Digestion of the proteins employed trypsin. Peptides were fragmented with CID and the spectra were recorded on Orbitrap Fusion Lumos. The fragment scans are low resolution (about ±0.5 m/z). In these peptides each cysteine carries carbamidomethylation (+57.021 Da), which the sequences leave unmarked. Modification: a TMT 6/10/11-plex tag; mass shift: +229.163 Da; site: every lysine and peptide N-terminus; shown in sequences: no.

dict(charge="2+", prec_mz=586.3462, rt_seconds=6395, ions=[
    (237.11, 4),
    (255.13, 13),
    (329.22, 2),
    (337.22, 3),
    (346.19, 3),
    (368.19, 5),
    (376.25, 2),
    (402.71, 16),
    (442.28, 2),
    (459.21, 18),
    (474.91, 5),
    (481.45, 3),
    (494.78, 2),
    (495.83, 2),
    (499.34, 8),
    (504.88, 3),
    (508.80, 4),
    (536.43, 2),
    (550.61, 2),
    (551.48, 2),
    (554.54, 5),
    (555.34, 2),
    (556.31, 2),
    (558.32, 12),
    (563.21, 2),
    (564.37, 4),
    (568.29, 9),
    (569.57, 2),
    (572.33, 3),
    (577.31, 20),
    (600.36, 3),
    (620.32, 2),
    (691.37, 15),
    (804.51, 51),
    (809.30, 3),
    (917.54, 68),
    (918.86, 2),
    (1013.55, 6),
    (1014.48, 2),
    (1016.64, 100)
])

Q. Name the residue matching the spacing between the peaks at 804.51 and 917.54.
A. The gap is 113.03, which matches leucine or isoleucine (L/I), residue mass 113.08.

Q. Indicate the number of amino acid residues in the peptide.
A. Residue count: 9.

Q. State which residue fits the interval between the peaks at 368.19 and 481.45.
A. Gap: 113.26 | Match: leucine or isoleucine (L/I) | Residue mass: 113.08

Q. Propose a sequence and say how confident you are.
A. TTTSAIIVH (almost certain, 99%)

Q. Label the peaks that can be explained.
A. b8 1016.64 | b7 917.54 | b6 804.51 | parent-H2O 2+ 577.31 | b5 691.37 | y2 255.13 | y3 368.19 | y2-H2O 237.11 | y4 481.45 | b4 620.32

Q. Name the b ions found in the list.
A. b4, b5, b6, b7 and b8.

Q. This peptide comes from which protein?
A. Liver carboxylesterase B-1 (Q63010), residues 275 to 283; number of other genes with the same peptide: 3.

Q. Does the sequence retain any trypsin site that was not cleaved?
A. No site was missed.

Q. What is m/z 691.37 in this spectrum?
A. Peak m/z 691.37 -> b5: the first 5 residues (TTTSA), charge 1+.